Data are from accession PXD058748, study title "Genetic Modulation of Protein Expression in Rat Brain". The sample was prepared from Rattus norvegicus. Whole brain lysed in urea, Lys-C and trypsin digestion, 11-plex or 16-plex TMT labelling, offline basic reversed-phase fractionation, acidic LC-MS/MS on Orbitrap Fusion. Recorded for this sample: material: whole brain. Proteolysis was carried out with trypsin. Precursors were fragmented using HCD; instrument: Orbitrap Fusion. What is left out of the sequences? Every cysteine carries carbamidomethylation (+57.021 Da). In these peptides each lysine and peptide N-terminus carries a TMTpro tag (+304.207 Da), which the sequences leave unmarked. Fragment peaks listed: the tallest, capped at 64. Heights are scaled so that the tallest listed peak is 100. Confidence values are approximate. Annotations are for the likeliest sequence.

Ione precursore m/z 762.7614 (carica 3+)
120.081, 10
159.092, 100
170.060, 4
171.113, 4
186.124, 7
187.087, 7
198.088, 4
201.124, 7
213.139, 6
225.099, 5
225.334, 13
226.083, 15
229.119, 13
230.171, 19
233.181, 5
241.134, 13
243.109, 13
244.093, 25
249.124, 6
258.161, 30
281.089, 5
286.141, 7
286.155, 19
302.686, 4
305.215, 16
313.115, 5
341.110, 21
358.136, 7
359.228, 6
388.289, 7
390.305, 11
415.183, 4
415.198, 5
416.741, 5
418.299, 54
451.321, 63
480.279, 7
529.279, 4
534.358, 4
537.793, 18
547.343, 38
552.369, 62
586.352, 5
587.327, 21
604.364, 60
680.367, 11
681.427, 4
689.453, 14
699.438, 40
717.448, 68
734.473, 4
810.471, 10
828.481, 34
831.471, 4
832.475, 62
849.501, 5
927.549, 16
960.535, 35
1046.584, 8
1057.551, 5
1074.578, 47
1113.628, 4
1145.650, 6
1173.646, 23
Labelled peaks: 451.321 [y1 +K], 552.369 [y2 +T], 699.438 [y3 +F], 828.481 [y4 +E], 927.549 [y5 +V], 1113.628 [y6 +W], 418.299 [b1 +I], 547.343 [b2 +E], 604.364 [b3 +G], 717.448 [b4 +L], 832.475 [b5 +D], 960.535 [b6 +Q], 1074.578 [b7 +N], 1173.646 [b8 +V], 534.358 [y2-H2O], 681.427 [y3-H2O], 810.471 [y4-H2O], 586.352 [b3-H2O], 1057.551 [b7-NH3], 390.305 [a1], 689.453 [a4], 1046.584 [a7], 1145.650 [a8], 171.113 [internal-GL], 201.124 [internal-LD-CO], 229.119 [internal-LD], 243.109 [internal-QN], 244.093 [internal-DQ], 249.124 [internal-FT], 258.161 [internal-VW-CO], 286.141 [internal-GLD], 286.155 [internal-VW], 358.136 [internal-DQN], 415.183 [internal-EGLD], 415.198 [internal-WVE], 120.081 [immonium F], 159.092 [immonium W], 305.215 [cleaved tag]
Leading candidate: IEGLDQNVWVEFTK
Reliability: 99%
Calculated mass: 2285.2553 Da
Mass error: +3.1 ppm
Backbone bonds with an ion: 13 of 13
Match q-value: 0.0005